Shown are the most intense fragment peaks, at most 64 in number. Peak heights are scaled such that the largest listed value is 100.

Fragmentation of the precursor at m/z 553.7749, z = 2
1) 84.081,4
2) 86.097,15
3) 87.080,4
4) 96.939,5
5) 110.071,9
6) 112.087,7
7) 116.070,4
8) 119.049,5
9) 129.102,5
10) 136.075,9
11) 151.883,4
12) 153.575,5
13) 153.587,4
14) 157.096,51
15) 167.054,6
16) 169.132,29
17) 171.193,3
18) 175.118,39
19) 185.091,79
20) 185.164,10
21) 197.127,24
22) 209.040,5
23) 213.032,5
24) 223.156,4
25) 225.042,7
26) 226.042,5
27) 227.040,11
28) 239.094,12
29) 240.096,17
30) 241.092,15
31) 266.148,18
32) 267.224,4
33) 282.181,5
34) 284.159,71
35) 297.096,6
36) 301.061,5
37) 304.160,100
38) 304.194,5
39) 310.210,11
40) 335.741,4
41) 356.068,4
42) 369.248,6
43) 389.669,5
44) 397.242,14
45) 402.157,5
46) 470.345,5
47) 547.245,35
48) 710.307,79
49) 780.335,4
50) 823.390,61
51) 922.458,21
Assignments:
y1: 175.118
y2: 304.160
y5: 547.245
y6: 710.307
y7: 823.390
y8: 922.458
b2: 185.091
b3: 284.159
b4: 397.242
y3-NH3: 402.157
b3-H2O: 266.148
a2: 157.096
a4: 369.248
internal PV-CO: 169.132
internal PV: 197.127
internal PVL: 310.210
imm. L/I: 86.097
imm. R-NH3: 112.087
imm. Y: 136.075
Candidate sequences:
* SPVLYGADER, probability 99%
Modified residues: none | Formula: C48H75N13O17 | Calculated monoisotopic mass: 1105.5404 Da | Intensity explained: 77% | Backbone bonds with an ion: 6 of 9 | From protein: Transketolase (Tktl, A0A0K2GG43) | Residues whose order the peaks leave open: S1-P2, G6-D8

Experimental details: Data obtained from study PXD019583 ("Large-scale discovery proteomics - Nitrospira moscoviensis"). Origin (species): Nitrospira moscoviensis. Sample conditions: run type: fraction series; strain: M-1; genome: NZ_CP011801.1; material: cells; medium: NOB mineral salts medium with nitrite; setting: membrane bioreactor, steady state; extract: soluble protein fraction, high pH reversed-phase fractionated; fraction: high pH fraction 8. The digestion used trypsin. What were the spectra measured on? Q Exactive.